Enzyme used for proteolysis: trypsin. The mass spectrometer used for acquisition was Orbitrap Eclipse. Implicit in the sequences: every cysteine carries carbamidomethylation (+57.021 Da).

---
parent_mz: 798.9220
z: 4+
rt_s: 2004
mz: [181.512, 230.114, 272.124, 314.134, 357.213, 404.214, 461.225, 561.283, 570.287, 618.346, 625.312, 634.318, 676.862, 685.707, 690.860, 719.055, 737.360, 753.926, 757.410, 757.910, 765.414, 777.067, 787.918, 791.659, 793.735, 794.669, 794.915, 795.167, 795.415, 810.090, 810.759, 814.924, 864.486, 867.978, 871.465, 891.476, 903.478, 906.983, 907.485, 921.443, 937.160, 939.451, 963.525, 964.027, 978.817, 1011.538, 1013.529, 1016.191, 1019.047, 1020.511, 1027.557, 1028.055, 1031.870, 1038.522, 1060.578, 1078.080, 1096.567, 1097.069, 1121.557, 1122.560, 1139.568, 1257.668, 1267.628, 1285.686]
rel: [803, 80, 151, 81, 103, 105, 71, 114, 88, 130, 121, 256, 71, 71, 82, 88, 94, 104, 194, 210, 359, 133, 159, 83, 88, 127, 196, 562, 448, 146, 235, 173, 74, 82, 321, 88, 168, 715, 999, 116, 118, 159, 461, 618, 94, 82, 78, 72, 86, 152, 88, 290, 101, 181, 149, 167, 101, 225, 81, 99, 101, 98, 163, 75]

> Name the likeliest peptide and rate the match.
VGDLTGHTASVTQIALDERLNHVFTLAADK
Probability correct: 0.99

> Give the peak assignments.
230.11 is internal-TQ; 272.12 is b3; 357.21 is internal-TLAA; 404.21 is y4; 461.23 is b10-H2O(2+); 561.28 is b12-H2O(2+); 570.29 is b12(2+); 618.35 is y6; 625.31 is b13-H2O(2+); 634.32 is b13(2+); 690.86 is b14(2+); 719.06 is y19(3+); 757.41 is y13(2+); 757.91 is y13(2+) M+1; 765.41 is y7; 777.07 is b22(3+); 794.67 is p-NH3(4+); 794.92 is p-NH3(4+) M+1; 795.17 is p-NH3(4+) M+2; 795.42 is p-NH3(4+) M+3; 810.09 is b23(3+); 814.92 is y14(2+); 864.49 is y8; 871.47 is y15(2+); 906.98 is y16(2+); 907.49 is y16(2+) M+1; 921.44 is b10-H2O; 939.45 is b10; 963.53 is y17(2+); 964.03 is y17(2+) M+1; 1016.19 is b29(3+); 1019.05 is y18-NH3(2+); 1020.51 is b11-H2O; 1027.56 is y18(2+); 1031.87 is y29(3+); 1038.52 is b11; 1078.08 is y19(2+); 1096.57 is b21(2+); 1097.07 is b21(2+) M+1; 1121.56 is b12-H2O; 1122.56 is b12-H2O M+1; 1139.57 is b12; 1267.63 is b13

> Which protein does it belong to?
EF-hand domain-containing protein (CHLRE_13g562800v5, A0A2K3CZ36), residues 335 to 364.

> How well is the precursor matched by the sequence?
The deviation from the calculated m/z of 798.9216 is +0.4 ppm.